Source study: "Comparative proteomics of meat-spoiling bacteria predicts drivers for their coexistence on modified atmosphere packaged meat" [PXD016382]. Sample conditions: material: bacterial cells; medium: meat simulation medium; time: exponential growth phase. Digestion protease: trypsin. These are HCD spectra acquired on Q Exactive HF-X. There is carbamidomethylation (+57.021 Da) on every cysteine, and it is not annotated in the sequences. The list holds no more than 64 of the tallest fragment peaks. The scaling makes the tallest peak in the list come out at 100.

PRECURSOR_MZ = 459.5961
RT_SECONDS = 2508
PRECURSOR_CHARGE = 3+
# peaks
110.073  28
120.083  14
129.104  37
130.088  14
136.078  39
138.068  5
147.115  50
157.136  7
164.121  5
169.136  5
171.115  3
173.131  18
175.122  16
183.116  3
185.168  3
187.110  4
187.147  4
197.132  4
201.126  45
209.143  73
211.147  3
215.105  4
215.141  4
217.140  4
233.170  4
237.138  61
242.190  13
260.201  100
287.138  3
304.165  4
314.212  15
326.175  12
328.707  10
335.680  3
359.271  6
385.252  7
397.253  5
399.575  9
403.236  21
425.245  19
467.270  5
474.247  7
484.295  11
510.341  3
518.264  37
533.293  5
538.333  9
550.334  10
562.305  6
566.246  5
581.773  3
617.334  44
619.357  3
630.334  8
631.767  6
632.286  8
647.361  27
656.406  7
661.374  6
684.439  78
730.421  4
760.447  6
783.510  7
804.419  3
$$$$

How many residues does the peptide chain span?
Residue count: 11.

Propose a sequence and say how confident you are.
KNLQYIVDVER
Probability correct: 0.95

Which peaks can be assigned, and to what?
m/z 136.078: immonium Y
m/z 175.122: y1
m/z 287.138: y2-NH3
m/z 304.165: y2
m/z 403.236: y3
m/z 467.270: b4-NH3
m/z 484.295: b4
m/z 518.264: y4
m/z 617.334: y5
m/z 630.334: b5-NH3
m/z 647.361: b5
m/z 730.421: y6
m/z 760.447: b6

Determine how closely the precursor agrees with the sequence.
Calculated m/z 459.5893 implies an error of +14.9 ppm.

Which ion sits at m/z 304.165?
At m/z 304.165 the ion is y2, which denotes the last 2 residues (ER), charge 1+.

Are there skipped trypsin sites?
Missed sites: 1, after K1.